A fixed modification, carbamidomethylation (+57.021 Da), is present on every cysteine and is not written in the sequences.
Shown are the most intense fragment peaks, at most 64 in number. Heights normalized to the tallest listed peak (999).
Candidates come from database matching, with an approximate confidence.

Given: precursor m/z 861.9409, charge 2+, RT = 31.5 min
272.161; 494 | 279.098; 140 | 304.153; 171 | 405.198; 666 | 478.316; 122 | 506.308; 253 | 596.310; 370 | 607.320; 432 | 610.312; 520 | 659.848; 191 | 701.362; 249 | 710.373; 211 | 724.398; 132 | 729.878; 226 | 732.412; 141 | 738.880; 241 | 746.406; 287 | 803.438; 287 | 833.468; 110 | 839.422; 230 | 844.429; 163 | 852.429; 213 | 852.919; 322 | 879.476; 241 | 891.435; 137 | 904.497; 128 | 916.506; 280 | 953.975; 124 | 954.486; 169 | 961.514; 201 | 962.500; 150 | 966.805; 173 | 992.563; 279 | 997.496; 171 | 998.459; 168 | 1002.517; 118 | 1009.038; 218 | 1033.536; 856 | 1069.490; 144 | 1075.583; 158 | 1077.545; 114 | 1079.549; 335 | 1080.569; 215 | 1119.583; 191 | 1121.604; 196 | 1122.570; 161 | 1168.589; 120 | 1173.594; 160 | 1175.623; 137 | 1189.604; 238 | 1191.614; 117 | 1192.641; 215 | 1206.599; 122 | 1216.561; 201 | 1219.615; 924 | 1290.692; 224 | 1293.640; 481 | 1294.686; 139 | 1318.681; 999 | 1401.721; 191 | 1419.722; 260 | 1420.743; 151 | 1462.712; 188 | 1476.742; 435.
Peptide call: LQVEHPVTEWVTGLD
Confidence: 99%
Close rivals: n/a
Mods: none
Chemical formula: C78H119N19O25
Cleavages seen: 8 of 14
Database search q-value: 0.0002
From protein: Propionyl-CoA carboxylase, alpha subunit (pccA, Q1DDA2)
Residues: 295-309
Organism: Myxococcus xanthus
Fragment assignments: {"int(TGL)": 272.161, "y3": 304.153, "y4": 405.198, "b5": 607.320, "b10^2": 610.312, "b11^2": 659.848, "b12-18^2": 701.362, "b12^2": 710.373, "b13-18^2": 729.878, "b13^2": 738.880, "b7": 803.438, "precursor-18^2": 852.919, "b8": 904.497, "b9": 1033.536, "a10": 1191.614, "b10": 1219.615, "a11": 1290.692, "b11": 1318.681, "b12-18": 1401.721, "b12": 1419.722, "b13": 1476.742}

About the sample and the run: Source organism: Myxococcus xanthus DK 1622. Sample conditions: strain: DK1622 background; material: cells. Enzyme: trypsin. Spectra were recorded on Orbitrap Exploris 480 using HCD fragmentation.